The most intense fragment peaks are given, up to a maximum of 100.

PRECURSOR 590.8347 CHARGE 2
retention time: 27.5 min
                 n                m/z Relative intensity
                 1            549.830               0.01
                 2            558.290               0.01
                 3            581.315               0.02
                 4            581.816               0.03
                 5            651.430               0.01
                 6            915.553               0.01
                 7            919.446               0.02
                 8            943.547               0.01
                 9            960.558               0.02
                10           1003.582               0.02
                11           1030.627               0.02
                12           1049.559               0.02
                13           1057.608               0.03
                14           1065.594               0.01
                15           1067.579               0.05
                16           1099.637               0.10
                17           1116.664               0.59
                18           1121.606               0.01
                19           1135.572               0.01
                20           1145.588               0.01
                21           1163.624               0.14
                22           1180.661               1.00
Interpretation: RPM(+15.99)ELRHLL
ID confidence: 90%
Modifications: oxidation on M3; Chemical formula: C51H89N17O13S; Monoisotopic mass: 1179.6546 Da; Mass error: +0.2 ppm; Share of listed intensity explained: 49%; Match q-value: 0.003; Precursor neutral mass: 1179.655 Da; Residues whose order the peaks leave open: R1-E4, L5-L8
Assigned peaks: {"1180.661": "prec", "960.558": "y(8)-CH4SO", "919.446": "b(7)-NH3", "1049.559": "b(8)", "651.430": "y(5)"}

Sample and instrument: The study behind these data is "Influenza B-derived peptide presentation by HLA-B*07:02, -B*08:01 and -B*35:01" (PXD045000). Organism(s): Homo sapiens. The sample: strain: C1R.B*07:02; material: B-lymphoblastoid cells; genotype: transfected with HLA-B*07:02; treatment: uninfected; extract: HLA class I peptides immunopurified with W6/32 antibody; fraction: pool 1. No digest: the peptides were measured without adding a protease. The instrument was Q Exactive.